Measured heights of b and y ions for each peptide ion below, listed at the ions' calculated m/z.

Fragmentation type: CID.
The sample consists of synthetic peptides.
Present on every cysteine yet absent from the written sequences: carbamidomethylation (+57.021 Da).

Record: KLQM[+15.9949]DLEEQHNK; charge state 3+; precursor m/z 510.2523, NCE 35
242.186	6 b2+
259.144	4 b4++
261.156	23 y2+
263.640	6 y4++
316.657	8 b5++
328.162	9 y5++
370.245	6 b3+
373.199	4 b6++
392.683	8 y6++
398.215	17 y3+
437.721	6 b7++
449.225	72 y7++
502.242	21 b8++
517.280	2 b4+
526.273	11 y4+
566.271	4 b9++
580.256	8 y9++
632.307	79 b5+
634.801	23 b10++
644.285	11 y10++
655.316	42 y5+
691.822	36 b11++
700.827	100 y11++
745.391	26 b6+
784.358	30 y6+
874.434	17 b7+
1003.477	6 b8+
1131.535	6 b9+

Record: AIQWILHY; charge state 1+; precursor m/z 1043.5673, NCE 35
313.187	4 b3+
319.140	9 y2+
432.224	14 y3+
499.266	27 b4+
545.308	7 y4+
612.350	34 b5+
725.434	30 b6+
731.388	15 y5+
859.446	6 y6+
862.493	100 b7+

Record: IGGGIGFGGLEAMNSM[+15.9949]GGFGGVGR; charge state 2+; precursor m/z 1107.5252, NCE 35
331.209	3 y3+
388.230	11 y4+
398.240	5 b5+
445.252	32 y5+
455.261	3 b6+
592.320	18 y6+
593.261	5 y12++
602.330	7 b7+
628.779	1 y13++
649.342	21 y7+
659.351	7 b8+
693.300	1 y14++
706.363	73 y8+
716.373	5 b9+
778.353	3 y16++
806.864	7 y17++
829.457	12 b10+
853.398	16 y9+
880.398	8 y18++
908.909	25 y19++
940.431	56 y10+
958.499	27 b11+
965.451	21 y20++
993.962	22 y21++
1022.472	45 y22++
1029.536	29 b12+
1050.983	12 y23++
1054.474	55 y11+
1160.577	14 b13+
1185.514	55 y12+
1256.551	100 y13+
1274.620	11 b14+
1361.652	5 b15+
1385.594	66 y14+
1498.678	16 y15+
1508.687	14 b16+
1555.699	27 y16+
1565.709	5 b17+
1612.721	66 y17+
1622.730	4 b18+
1759.789	14 y18+
1769.799	11 b19+
1816.811	30 y19+
1826.820	3 b20+
1883.841	3 b21+
1982.910	11 b22+

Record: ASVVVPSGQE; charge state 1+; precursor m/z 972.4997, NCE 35
456.282	2 b5+
517.225	100 y5+
616.294	18 y6+
697.388	2 b8+
715.362	5 y7+
814.430	2 y8+
825.446	12 b9+

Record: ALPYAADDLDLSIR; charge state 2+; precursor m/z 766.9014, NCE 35
375.235	3 y3+
488.319	4 y4+
509.264	2 y9++
516.282	2 b5+
587.319	3 b6+
603.346	3 y5+
674.841	100 y12++
702.346	7 b7+
716.430	3 y6+
731.383	4 y13++
817.373	1 b8+
831.457	2 y7+
930.457	1 b9+
946.484	4 y8+
1017.521	5 y9+
1045.484	3 b10+
1088.558	3 y10+
1158.568	3 b11+
1348.674	1 y12+

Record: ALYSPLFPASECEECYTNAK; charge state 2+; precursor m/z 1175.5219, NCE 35
433.241	2 y4+
435.224	1 b4+
532.277	1 b5+
596.304	2 y5+
645.361	4 b6+
756.334	4 y6+
779.811	7 y13++
792.429	20 b7+
853.345	8 y14++
885.377	3 y7+
958.414	51 y16++
960.519	3 b9+
1001.930	21 y17++
1014.420	2 y8+
1047.551	2 b10+
1083.461	7 y18++
1140.003	2 y19++
1303.493	4 y10+
1390.525	8 y11+
1461.562	3 y12+
1465.667	1 b13+
1558.615	100 y13+
1594.709	1 b14+
1705.683	13 y14+
1818.767	1 y15+
1915.820	7 y16+
1917.803	4 b16+